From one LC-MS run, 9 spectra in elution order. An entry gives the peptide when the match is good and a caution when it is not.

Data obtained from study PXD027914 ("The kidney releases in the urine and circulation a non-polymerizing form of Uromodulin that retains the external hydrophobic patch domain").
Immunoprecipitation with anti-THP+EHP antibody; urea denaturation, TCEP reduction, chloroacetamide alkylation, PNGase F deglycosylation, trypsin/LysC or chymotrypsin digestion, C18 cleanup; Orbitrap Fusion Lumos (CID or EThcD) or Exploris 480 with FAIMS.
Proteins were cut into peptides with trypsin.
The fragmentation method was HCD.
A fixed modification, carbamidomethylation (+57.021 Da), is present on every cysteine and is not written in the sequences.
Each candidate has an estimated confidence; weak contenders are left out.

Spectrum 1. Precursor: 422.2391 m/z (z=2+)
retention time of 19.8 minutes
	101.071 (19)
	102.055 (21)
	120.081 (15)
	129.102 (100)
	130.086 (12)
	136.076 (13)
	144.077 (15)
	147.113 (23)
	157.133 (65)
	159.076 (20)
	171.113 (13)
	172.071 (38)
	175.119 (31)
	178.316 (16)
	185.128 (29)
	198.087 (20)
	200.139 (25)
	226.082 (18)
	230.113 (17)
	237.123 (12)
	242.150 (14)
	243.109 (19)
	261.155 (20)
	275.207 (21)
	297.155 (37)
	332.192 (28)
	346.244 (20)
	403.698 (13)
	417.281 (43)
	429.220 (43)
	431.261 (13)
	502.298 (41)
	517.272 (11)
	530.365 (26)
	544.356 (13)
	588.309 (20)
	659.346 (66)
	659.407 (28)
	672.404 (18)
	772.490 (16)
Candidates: unidentified
Seems to contain ions of: TGRNPSTGAAIEIAAKK/4 at m/z 421.99, with y1 147.113, b2 159.076, y2 275.207, y3 346.244, y4 417.281, b4 429.220, y5 530.365, y6 659.407, y7 772.490

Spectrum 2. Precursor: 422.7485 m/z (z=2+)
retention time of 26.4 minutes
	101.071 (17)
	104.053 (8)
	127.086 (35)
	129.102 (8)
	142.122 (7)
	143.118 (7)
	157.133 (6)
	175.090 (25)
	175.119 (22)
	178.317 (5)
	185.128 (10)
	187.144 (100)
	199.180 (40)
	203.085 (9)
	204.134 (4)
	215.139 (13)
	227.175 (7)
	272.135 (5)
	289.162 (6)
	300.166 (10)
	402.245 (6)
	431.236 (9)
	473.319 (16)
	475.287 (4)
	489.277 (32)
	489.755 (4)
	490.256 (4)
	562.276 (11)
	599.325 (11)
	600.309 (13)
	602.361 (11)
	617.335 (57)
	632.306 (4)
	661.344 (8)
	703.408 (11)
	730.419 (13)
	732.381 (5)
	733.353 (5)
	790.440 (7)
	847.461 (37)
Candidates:
- QGALSALGK | less likely
Peaks accounted for:
m/z 101.071: a1
m/z 129.102: y1-H2O
m/z 204.134: y2
m/z 475.287: y5
Another precursor seems to contribute: TIAMGSTEGLKR/3 at m/z 421.90, with y1 175.119, b2 215.139, y4 473.319, y5 602.361, y6 703.408, y7 790.440, y8 847.461

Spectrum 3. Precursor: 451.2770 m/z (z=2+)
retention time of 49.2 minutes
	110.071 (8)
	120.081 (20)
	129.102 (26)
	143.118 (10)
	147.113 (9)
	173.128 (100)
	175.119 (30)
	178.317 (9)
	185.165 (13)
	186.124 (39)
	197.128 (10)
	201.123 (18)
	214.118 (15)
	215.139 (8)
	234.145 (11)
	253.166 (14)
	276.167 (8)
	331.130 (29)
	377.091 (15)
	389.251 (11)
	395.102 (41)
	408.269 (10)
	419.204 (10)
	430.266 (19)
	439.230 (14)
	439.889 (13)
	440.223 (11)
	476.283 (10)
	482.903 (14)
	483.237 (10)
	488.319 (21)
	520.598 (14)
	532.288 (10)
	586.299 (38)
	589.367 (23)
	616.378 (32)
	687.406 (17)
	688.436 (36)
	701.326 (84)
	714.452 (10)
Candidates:
- NVVLNKSK | highly likely
PTMs: none
Mass error: +0.2 ppm
Bond coverage: 5 of 7
Order not fixed by the main ion series: N1-V2, N5-K6
Peaks accounted for:
m/z 129.102: y1-H2O
m/z 147.113: y1
m/z 186.124: a2
m/z 214.118: b2
m/z 234.145: y2
m/z 476.283: y4
m/z 589.367: y5
m/z 688.436: y6

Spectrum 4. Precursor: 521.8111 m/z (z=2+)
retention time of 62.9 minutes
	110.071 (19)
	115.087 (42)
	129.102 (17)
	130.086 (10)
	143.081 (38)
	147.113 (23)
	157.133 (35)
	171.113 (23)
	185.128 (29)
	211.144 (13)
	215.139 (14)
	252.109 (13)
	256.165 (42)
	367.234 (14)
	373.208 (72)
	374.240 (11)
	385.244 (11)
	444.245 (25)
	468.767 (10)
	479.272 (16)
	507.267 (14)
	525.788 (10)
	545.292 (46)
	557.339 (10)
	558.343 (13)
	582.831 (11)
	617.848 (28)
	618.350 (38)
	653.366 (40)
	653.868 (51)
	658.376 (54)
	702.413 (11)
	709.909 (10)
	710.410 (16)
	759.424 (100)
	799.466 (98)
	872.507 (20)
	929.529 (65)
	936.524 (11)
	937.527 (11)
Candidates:
- LGLTLTAPEK | almost certain
PTMs: none
Mass error: +0.6 ppm
Bond coverage: 8 of 9
Order not fixed by the main ion series: P8-E9
Peaks accounted for:
m/z 129.102: y1-H2O
m/z 130.086: y1-NH3
m/z 147.113: y1
m/z 171.113: b2
m/z 215.139: LT internal
m/z 367.234: b4-H2O
m/z 373.208: y3
m/z 385.244: b4
m/z 444.245: y4
m/z 545.292: y5
m/z 658.376: y6
m/z 759.424: y7
m/z 872.507: y8
m/z 929.529: y9

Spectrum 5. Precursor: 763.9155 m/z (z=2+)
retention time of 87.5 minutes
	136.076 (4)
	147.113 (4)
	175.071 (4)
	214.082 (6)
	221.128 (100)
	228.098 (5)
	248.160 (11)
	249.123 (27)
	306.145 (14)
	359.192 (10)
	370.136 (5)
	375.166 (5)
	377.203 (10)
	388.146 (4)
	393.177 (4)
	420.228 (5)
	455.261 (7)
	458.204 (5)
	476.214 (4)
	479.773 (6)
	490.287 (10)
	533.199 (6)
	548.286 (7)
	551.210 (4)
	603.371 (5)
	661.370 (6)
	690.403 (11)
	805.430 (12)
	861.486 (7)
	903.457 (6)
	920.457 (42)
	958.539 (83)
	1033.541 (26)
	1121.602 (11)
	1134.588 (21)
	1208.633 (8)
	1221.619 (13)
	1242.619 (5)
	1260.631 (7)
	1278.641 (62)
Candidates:
- LQQDFEVIVPNPK | less likely
- LQQEFDVIVPNPK | less likely
More than one sequence is compatible with the scan.
Peaks accounted for, taking the likeliest candidate:
m/z 147.113: y1
m/z 455.261: y4
Another precursor seems to contribute: TFGSTIDDSLIETK/2 at m/z 763.88, with y2 248.160, b2 249.123, b3 306.145, y3 377.203, b4 393.177, y4 490.287, y5 603.371, y6 690.403, y7 805.430, y8 920.457, y9 1033.541, y10 1134.588, y11 1221.619, y12 1278.641

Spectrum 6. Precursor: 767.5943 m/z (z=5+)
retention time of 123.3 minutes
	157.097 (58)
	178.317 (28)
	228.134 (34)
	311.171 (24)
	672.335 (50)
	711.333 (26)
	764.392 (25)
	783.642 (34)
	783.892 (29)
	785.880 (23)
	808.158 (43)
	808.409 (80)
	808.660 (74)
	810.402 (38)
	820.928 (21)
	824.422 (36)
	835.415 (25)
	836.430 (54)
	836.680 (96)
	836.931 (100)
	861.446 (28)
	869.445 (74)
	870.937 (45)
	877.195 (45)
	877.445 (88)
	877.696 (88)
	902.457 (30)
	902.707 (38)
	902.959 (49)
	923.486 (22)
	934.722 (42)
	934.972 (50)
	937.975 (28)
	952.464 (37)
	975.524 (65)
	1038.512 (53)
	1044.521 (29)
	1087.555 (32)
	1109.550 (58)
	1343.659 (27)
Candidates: no confident match

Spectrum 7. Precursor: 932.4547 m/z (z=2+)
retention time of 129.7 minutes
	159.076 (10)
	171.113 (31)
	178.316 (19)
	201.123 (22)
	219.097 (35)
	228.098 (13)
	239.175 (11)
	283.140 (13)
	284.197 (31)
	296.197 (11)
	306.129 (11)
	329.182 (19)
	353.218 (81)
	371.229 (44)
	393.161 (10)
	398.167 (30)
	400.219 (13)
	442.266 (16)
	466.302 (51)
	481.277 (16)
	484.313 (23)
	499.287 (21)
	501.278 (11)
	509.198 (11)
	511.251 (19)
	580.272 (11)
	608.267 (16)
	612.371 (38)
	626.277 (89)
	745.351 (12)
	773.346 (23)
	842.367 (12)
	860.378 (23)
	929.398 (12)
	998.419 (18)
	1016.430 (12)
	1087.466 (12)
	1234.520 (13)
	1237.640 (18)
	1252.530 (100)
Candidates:
- AVISLQPGQDLDFSSSAE | highly likely
PTMs: none
Mass error: +2.7 ppm
Bond coverage: 9 of 17
Order not fixed by the main ion series: A1-V2, P7-D12, F13-S14, A17-E18
Peaks accounted for:
m/z 159.076: SA internal
m/z 171.113: b2
m/z 201.123: IS internal
m/z 219.097: y2
m/z 283.140: QPG internal
m/z 284.197: b3
m/z 306.129: y3
m/z 329.182: SLQ internal
m/z 353.218: b4-H2O
m/z 371.229: b4
m/z 393.161: y4
m/z 398.167: PGQD internal
m/z 442.266: ISLQ internal
m/z 466.302: b5-H2O
m/z 484.313: b5
m/z 511.251: PGQDL internal
m/z 612.371: b6
m/z 626.277: PGQDLD internal
m/z 1234.520: y12-H2O
m/z 1237.640: b12
m/z 1252.530: y12

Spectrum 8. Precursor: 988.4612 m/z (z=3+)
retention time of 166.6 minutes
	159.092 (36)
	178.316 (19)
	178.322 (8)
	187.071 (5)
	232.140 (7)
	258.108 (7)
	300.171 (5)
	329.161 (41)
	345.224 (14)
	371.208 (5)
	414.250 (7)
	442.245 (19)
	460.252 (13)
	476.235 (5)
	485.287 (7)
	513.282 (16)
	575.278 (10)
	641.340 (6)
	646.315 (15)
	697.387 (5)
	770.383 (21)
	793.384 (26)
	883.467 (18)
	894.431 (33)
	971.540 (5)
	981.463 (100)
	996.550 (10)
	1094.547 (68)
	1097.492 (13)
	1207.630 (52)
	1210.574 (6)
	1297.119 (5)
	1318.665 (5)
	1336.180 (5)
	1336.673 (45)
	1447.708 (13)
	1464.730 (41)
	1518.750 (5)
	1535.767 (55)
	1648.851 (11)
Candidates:
- DAANPPAWVGMDVWAATLCFNTVEAEK | less likely
- DAANPPAWVGMDVWAATICFNTVEAEK | less likely
Leucine and isoleucine cannot be told apart here.
Peaks accounted for, taking the likeliest candidate:
m/z 159.092: W immonium
m/z 187.071: b2
m/z 258.108: b3
m/z 476.235: y4
m/z 1097.492: y9
m/z 1210.574: y10

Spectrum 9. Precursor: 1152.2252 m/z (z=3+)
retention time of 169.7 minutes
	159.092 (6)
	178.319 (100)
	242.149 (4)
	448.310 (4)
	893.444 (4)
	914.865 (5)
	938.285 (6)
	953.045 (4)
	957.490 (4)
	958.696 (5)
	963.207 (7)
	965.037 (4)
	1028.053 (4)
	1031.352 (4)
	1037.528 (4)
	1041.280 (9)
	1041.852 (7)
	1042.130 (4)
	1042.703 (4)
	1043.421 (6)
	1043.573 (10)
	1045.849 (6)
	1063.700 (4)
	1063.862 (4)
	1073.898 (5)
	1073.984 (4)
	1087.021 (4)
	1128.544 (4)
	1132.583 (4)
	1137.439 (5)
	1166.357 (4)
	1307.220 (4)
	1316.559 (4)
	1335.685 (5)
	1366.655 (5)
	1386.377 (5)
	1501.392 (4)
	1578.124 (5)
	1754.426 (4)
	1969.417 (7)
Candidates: no confident match